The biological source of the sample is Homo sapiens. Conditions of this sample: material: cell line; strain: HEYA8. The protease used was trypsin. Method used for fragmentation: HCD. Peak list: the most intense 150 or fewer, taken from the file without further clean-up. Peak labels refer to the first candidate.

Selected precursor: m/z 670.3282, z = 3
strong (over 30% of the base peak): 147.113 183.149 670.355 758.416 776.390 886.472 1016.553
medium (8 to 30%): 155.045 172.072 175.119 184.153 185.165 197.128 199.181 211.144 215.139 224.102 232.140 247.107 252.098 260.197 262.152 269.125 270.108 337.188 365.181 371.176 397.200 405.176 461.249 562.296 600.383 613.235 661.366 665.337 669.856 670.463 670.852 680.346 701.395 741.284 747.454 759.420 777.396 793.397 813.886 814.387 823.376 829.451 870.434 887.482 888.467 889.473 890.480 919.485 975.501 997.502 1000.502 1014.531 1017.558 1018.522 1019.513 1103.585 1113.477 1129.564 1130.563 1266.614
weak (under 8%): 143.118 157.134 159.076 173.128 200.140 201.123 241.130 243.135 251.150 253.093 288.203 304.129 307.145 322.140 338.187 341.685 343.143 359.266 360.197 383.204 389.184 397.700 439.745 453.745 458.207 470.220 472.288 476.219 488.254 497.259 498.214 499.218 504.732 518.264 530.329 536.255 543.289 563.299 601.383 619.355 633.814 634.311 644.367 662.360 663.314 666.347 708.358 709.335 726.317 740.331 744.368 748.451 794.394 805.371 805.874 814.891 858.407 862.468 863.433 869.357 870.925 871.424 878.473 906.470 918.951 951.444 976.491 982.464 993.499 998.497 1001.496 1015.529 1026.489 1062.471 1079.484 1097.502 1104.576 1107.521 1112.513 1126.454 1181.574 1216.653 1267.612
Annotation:
- y1+ +K, 147.113
- y2+ +L, 260.197
- y3+ +V, 359.266
- y5+ +GN, 530.329
- y6+ +N, 644.367
- y7+ +G, 701.395
- y8+ +G, 758.416
- y9+ +A, 829.451
- y10+ +G, 886.472
- y11+ +Q, 1014.531
- y12+ +D, 1129.564
- y13+ +H, 1266.614
- y13++, 633.814
- y16++ +C(cam)SL, 813.886
- y17++ +I, 870.434
- y18++ +P, 918.951
- b2+ +GN, 172.072
- b3+ +P, 269.125
- y11-NH3+, 997.502
- y16-NH3++, 805.371
- b2-NH3+, 155.045
- b3-NH3+, 252.098
- b4-NH3+, 365.181
- a3+, 241.130
- internal-PIC(cam), 371.176
- internal-PIC(cam)S, 458.207
- internal-C(cam)SLH, 498.214
- y13++ M+1, 634.311
- y8+ M+1, 759.420
- y16-NH3++ M+1, 805.874
- y16++ M+1, 814.387
- y16++ M+2, 814.891
- y10+ M+1, 887.482
- y11-NH3+ M+1, 998.497
- y11+ M+1, 1015.529
- y12+ M+1, 1130.563
- y13+ M+1, 1267.612
Interpretation: GNPIC(cam)SLHDQGAGGNGNVLK as its M+1 isotope
Match confidence: 90%
Close rivals: -
Mods: carbamidomethylation on C5 | Formula: C82H134N28O29S | Calculated monoisotopic mass: 2006.9592 Da | Intensity explained: 28% | Bond coverage: 15 of 19 | From protein: Phosphoribosylformylglycinamidine synthase (PFAS, O15067) | Location: 508-527 | Protein's organism: Homo sapiens | Observed mass: 2007.963 Da (M+1 peak) | Stretches of unproven order: G1-N2, C5-L7, G16-N17